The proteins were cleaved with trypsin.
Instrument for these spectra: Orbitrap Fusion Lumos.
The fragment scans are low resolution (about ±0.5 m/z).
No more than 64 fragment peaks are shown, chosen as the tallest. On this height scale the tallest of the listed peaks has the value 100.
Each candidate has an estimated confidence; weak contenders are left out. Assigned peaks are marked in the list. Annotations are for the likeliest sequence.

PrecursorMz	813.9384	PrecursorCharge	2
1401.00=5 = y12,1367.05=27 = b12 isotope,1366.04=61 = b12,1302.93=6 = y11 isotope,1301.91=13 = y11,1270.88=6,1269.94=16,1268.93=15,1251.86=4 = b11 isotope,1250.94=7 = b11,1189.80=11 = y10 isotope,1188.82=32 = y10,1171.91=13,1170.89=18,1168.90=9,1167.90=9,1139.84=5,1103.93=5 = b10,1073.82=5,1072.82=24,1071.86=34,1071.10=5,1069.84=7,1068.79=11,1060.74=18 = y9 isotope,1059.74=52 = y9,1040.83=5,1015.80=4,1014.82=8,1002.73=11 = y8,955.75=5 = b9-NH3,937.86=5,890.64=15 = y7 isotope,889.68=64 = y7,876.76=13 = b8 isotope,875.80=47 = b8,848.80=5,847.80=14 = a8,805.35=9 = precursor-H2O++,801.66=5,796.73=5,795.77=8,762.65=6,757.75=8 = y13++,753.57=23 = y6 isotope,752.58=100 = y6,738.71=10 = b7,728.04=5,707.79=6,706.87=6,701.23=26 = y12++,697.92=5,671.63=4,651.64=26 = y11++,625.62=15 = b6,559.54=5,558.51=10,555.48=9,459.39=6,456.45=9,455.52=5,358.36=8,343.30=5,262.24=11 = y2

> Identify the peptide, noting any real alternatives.
ILVIEGLHPMFDSR (prob. 99%)